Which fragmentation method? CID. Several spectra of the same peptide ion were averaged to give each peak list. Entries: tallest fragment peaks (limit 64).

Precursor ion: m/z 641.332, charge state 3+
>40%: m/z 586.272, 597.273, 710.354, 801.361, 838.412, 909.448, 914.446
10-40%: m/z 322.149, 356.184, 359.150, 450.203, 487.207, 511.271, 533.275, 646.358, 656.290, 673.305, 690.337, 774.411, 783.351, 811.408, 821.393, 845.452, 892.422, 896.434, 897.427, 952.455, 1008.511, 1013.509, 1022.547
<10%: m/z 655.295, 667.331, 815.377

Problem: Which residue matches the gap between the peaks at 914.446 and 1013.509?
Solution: Delta = 99.063; match: valine (V) (residue mass 99.068).

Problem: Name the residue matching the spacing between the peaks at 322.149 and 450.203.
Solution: Peak-to-peak difference 128.054; matches glutamine (Q), residue mass 128.059.

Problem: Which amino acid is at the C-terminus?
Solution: Arginine (R).

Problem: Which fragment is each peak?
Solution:
322.149: y2 +M[Oxidation]R
450.203: y3 +Q
597.273: y4 +F
710.354: y5 +L
838.412: y6 +Q
909.448: y7 +A
1008.511: y8 +V
359.150: b3 +TEQ
487.207: b4 +Q
586.272: b5 +V
673.305: b6 +S
801.361: b7 +Q
914.446: b8 +L
1013.509: b9 +V
533.275: y4-64
646.358: y5-64
774.411: y6-64
821.393: y6-17
845.452: y7-64
892.422: y7-17
655.295: b6-18
783.351: b7-18
896.434: b8-18
356.184: internal QQV

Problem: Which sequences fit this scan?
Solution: TEQQVSQLVAQLFQM[Oxidation]R, 99%